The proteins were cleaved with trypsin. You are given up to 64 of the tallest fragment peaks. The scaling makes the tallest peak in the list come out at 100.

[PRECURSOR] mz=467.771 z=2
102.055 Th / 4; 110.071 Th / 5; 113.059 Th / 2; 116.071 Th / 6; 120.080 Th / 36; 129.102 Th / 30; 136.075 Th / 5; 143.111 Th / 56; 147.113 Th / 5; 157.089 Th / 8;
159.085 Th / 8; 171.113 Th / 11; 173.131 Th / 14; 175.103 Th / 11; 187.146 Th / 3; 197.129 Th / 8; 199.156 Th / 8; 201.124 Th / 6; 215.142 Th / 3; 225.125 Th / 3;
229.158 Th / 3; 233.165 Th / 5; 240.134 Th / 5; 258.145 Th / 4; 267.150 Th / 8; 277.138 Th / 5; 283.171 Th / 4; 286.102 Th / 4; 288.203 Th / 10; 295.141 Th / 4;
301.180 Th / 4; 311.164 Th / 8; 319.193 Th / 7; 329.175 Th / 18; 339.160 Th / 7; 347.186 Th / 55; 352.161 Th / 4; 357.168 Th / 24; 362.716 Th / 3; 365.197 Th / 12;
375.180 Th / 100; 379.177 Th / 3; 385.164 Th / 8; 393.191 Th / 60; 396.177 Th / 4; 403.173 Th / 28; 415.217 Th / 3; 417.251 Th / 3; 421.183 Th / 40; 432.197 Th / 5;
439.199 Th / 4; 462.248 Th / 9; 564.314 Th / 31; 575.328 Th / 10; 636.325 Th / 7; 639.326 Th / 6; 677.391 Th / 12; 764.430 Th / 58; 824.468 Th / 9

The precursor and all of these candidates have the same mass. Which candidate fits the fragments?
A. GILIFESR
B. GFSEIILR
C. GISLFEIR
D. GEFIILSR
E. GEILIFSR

C, peptide GISLFEIR. b and y ions that find a matching peak: 2 for A, 1 for B, 5 for C, 0 for D and 0 for E.

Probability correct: 0.95
Identified fragments: imm(E) at 102.055, imm(F) at 120.080, b2 at 171.113, b3-18 at 240.134, b3 at 258.145, y2 at 288.203, y4 at 564.314, y6 at 764.430